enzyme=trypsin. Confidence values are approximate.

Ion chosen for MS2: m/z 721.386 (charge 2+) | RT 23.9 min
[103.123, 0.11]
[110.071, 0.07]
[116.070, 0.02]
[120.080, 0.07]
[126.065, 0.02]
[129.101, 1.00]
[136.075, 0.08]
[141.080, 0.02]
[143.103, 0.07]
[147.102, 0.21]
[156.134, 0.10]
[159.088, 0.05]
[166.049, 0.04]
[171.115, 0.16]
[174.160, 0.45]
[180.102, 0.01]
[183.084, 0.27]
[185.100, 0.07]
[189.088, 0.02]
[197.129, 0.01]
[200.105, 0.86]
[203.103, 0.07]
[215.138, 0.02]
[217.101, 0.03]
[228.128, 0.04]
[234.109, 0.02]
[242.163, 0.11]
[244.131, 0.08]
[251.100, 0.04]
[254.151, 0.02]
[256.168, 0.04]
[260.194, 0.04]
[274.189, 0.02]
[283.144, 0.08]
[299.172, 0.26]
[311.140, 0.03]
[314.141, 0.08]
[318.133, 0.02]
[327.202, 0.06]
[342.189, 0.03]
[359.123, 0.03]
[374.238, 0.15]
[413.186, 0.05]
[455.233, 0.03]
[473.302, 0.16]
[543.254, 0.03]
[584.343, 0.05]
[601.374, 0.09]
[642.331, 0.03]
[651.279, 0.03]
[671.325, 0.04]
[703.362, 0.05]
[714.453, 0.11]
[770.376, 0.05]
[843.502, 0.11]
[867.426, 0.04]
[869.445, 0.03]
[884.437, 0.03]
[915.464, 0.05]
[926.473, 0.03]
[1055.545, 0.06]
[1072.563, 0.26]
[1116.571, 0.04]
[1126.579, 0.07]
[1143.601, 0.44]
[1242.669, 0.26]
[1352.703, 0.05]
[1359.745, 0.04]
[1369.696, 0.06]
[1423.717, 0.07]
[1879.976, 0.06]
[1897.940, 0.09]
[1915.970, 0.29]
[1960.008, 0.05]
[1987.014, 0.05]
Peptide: AQVANDELQVNIK, probability 0.99
Modifications: none | Backbone bonds with an ion: 9 of 12 | Observed mass: 1440.757 Da | Peptide ends: one end was not made by the enzyme | Order taken from the database: A1-Q2, N5-D6, I12-K13
Fragment annotation:
129.101 y1-H2O
200.105 b2
1143.601 y10
1242.669 y11
1072.563 y9
299.172 b3
473.302 y4
374.238 y3
714.453 y6
843.502 y7
601.374 y5
1126.579 y10-NH3
327.202 int. VNI
1055.545 y9-NH3
1352.703 y12-H2O
584.343 y5-NH3
260.194 y2
359.123 int. NDE